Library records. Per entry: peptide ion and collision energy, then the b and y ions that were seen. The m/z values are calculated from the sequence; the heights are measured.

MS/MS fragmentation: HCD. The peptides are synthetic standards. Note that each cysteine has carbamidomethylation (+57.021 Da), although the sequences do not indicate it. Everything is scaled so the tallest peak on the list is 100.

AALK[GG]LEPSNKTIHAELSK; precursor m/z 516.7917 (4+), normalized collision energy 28
picco 143.081 int. 13 [b2]; picco 147.113 int. 5 [y1]; picco 234.145 int. 3 [y2]; picco 256.166 int. 5 [b3]; picco 306.197 int. 3 [b5^2+]; picco 342.687 int. 4 [y6^2+]; picco 347.229 int. 3 [y3]; picco 370.719 int. 3 [b6^2+]; picco 442.245 int. 53 [y12^3+]; picco 462.761 int. 2 [b8^2+];
picco 476.271 int. 3 [y4]; picco 485.260 int. 8 [y13^3+]; picco 498.303 int. 10 [b4]; picco 513.801 int. 3 [y9^2+]; picco 522.954 int. 4 [y14^3+]; picco 547.309 int. 13 [y5]; picco 570.822 int. 8 [y10^2+]; picco 603.667 int. 37 [y15^3+]; picco 611.007 int. 2 [b16^3+]; picco 611.388 int. 8 [b5];
picco 614.338 int. 13 [y11^2+]; picco 641.362 int. 52 [y16^3+]; picco 662.865 int. 100 [y12^2+]; picco 665.041 int. 13 [y17^3+]; picco 684.367 int. 8 [y6]; picco 727.386 int. 9 [y13^2+]; picco 740.430 int. 12 [b6]; picco 783.928 int. 19 [y14^2+]; picco 797.452 int. 3 [y7]; picco 898.499 int. 7 [y8];
picco 904.997 int. 3 [y15^2+]

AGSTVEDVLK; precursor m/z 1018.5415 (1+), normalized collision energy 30
picco 147.113 int. 15 [y1]; picco 260.197 int. 33 [y2]; picco 317.146 int. 22 [b4]; picco 359.265 int. 38 [y3]; picco 416.214 int. 29 [b5]; picco 474.292 int. 60 [y4]; picco 545.257 int. 20 [b6]; picco 603.335 int. 51 [y5]; picco 660.284 int. 100 [b7]; picco 702.403 int. 23 [y6];
picco 759.352 int. 38 [b8]; picco 872.436 int. 14 [b9]; picco 890.483 int. 14 [y8]

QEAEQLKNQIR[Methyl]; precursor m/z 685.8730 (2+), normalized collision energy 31
picco 189.135 int. 61 [y1]; picco 258.108 int. 32 [b2]; picco 302.219 int. 13 [y2]; picco 329.146 int. 50 [b3]; picco 430.277 int. 9 [y3]; picco 458.188 int. 28 [b4]; picco 521.804 int. 13 [y8^2+]; picco 544.320 int. 68 [y4]; picco 557.322 int. 81 [y9^2+]; picco 621.844 int. 14 [y10^2+];
picco 672.415 int. 100 [y5]; picco 785.499 int. 73 [y6]; picco 913.558 int. 67 [y7]; picco 1042.600 int. 45 [y8]; picco 1113.637 int. 64 [y9]

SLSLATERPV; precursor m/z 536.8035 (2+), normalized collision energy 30
picco 118.086 int. 9 [y1]; picco 201.123 int. 63 [b2]; picco 215.139 int. 21 [y2]; picco 288.155 int. 24 [b3]; picco 371.240 int. 8 [y3]; picco 401.239 int. 3 [b4]; picco 472.277 int. 3 [b5]; picco 500.283 int. 11 [y4]; picco 601.330 int. 62 [y5]; picco 672.367 int. 100 [y6];
picco 785.452 int. 29 [y7]; picco 858.468 int. 9 [b8]; picco 872.484 int. 88 [y8]

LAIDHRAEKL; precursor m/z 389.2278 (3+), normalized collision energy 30
picco 132.102 int. 13 [y1]; picco 185.128 int. 42 [b2]; picco 260.197 int. 18 [y2]; picco 377.222 int. 99 [y6^2+]; picco 389.239 int. 46 [y3]; picco 434.735 int. 68 [y7^2+]; picco 491.277 int. 59 [y8^2+]; picco 517.791 int. 13 [b9^2+]; picco 526.796 int. 100 [y9^2+]; picco 616.378 int. 9 [y5];
picco 753.437 int. 26 [y6]; picco 868.464 int. 42 [y7]

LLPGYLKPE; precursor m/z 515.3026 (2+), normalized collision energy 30
picco 148.060 int. 2 [y1]; picco 227.175 int. 5 [b2]; picco 245.113 int. 7 [y2]; picco 373.208 int. 3 [y3]; picco 402.219 int. 100 [y7^2+]; picco 458.761 int. 1 [y8^2+]; picco 486.292 int. 2 [y4]; picco 649.356 int. 3 [y5]; picco 706.377 int. 8 [y6]; picco 803.430 int. 11 [y7]